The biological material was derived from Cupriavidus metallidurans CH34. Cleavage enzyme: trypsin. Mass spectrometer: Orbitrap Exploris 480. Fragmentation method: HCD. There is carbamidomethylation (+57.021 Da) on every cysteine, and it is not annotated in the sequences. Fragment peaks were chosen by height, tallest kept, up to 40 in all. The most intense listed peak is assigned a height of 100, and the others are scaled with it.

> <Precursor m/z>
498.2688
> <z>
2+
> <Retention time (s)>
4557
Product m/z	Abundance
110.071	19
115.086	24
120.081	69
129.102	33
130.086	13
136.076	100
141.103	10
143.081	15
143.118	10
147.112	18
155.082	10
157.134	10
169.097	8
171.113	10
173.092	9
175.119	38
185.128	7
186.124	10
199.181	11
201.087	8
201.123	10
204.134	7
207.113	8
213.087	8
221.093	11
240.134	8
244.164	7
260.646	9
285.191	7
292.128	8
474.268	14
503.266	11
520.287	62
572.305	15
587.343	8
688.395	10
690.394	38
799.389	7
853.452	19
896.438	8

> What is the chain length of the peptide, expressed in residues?
It contains 9 residues.

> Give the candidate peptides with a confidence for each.
AAYGLPFTR - 0.95

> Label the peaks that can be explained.
y1 (175.12) | y4 (520.29) | y4++ (260.65) | y6 (690.39) | y7 (853.45) | b2 (143.08) | y4-NH3 (503.27) | a2 (115.09) | internal GL-CO (143.12) | internal GL (171.11) | internal YG (221.09) | internal AYG (292.13) | immonium F (120.08) | immonium Y (136.08)

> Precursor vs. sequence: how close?
A theoretical m/z of 498.2691 puts the error at -0.6 ppm.

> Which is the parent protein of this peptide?
Substrate-binding region of ABC-type glycine betaine transport system: QATfamily (Rmet_0800, Q1LQ90), residues 197 to 205.

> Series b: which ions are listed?
b2.